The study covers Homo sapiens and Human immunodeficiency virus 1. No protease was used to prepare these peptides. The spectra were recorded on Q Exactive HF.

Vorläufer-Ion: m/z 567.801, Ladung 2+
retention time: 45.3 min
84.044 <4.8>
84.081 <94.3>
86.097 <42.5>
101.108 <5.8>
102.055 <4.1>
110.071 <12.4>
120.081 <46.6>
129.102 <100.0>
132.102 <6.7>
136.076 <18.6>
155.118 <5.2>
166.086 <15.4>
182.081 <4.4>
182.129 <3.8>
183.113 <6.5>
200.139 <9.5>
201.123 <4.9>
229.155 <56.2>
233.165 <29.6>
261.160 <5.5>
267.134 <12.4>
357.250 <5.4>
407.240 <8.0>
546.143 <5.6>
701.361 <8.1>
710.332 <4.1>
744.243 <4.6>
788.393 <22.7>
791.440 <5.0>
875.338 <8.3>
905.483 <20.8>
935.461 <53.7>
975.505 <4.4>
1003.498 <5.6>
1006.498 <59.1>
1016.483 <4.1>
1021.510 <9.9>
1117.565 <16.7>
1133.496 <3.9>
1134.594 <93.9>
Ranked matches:
  KAFSYRSYL, 0.99
Mods: none
Share of listed intensity explained: 58%
Cleavages seen: 5 of 8
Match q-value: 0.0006
Precursor neutral mass: 1133.587 Da
Peak identities:
84.044 <4.8> (none)
84.081 <94.3> (immonium K-NH3)
86.097 <42.5> (immonium L/I)
101.108 <5.8> (a1)
102.055 <4.1> (none)
110.071 <12.4> (none)
120.081 <46.6> (immonium F)
129.102 <100.0> (none)
132.102 <6.7> (y1)
136.076 <18.6> (immonium Y)
155.118 <5.2> (none)
166.086 <15.4> (none)
182.081 <4.4> (none)
182.129 <3.8> (b2-H2O)
183.113 <6.5> (b2-NH3)
200.139 <9.5> (b2)
201.123 <4.9> (none)
229.155 <56.2> (none)
233.165 <29.6> (none)
261.160 <5.5> (none)
267.134 <12.4> (none)
357.250 <5.4> (none)
407.240 <8.0> (none)
546.143 <5.6> (none)
701.361 <8.1> (y5)
710.332 <4.1> (none)
744.243 <4.6> (none)
788.393 <22.7> (y6)
791.440 <5.0> (none)
875.338 <8.3> (none)
905.483 <20.8> (none)
935.461 <53.7> (y7)
975.505 <4.4> (a8)
1003.498 <5.6> (b8)
1006.498 <59.1> (y8)
1016.483 <4.1> (none)
1021.510 <9.9> (none)
1117.565 <16.7> (none)
1133.496 <3.9> (none)
1134.594 <93.9> (precursor)